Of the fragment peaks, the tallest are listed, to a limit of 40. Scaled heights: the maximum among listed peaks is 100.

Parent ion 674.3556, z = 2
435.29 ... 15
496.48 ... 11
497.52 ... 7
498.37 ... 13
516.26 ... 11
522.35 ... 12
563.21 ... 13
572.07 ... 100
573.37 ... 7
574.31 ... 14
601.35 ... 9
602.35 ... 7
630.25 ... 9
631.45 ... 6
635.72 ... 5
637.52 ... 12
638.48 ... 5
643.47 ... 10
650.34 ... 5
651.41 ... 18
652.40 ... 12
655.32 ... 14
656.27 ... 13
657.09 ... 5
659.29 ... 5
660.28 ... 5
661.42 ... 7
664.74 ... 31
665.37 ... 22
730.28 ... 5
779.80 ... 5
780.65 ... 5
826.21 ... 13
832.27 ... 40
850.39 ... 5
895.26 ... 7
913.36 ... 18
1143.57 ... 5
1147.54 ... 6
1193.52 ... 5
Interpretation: GFPTIYFSPANK(+6), probability 0.75
Labelled peaks: 435.29 -> y4 | 522.35 -> y5 +S | 832.27 -> y7 +YF | 1143.57 -> y10 +PTI | 572.07 -> y10^2+ | 516.26 -> b5 | 826.21 -> b7 +YF | 913.36 -> b8 +S | 563.21 -> y10-18^2+ | 498.37 -> b5-18 | 661.42 -> b6-18 | 895.26 -> b8-18 | 651.41 -> y6-18 or a6 | 665.37 -> parent-18^2+

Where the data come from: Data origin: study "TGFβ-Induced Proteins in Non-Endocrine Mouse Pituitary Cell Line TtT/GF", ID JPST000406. The sample material stems from Mus musculus. Experimental condition: strain: TtT/GF; material: cultured cells; silac mix: vehicle (light) and TGFβ (heavy); fraction: fraction 22. Digest: trypsin. The mass spectrometer was LTQ Orbitrap. Fragment tolerance: 0.5 m/z.